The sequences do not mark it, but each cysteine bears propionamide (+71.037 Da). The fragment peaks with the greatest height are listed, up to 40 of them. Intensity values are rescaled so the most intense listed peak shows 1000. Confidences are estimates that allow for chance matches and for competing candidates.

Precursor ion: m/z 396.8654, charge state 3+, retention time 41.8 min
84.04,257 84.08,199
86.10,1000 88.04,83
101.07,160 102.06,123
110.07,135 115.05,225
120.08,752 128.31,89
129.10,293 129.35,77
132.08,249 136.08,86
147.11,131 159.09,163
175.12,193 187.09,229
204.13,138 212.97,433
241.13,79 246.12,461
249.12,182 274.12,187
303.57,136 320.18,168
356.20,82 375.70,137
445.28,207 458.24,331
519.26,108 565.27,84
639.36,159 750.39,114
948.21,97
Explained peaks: 84.04 Imm-E-H2O | 84.08 Imm-K-NH3 | 86.10 Imm-L/I | 102.06 Imm-E | 110.07 Imm-H | 120.08 Imm-F | 129.10 y1-H2O+ | 147.11 y1+ | 159.09 Imm-W | 204.13 y2+ | 246.12 a2+ | 274.12 b2+ | 320.18 y7++ | 375.70 y8-H2O++ | 445.28 y5+ | 458.24 y9++ | 639.36 y7+ | 750.39 y8-H2O+
ID: SWFEGHGLAGK (very high)
Matched intensity: 66%
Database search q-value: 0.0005
Source protein: Protein unc-45 homolog A (UNC45A, A0AAA9T3T4)
Order not fixed by the main ion series: S1-W2, F3-E4, G5-H6, G7-A9

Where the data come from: The sample was prepared from Bos taurus. Conditions of this sample: strain: German Holstein; material: kidney cortex and medulla; medium: total mixed ration, 15% crude protein. Enzyme used for proteolysis: trypsin. Analysis was carried out on Q Exactive HF.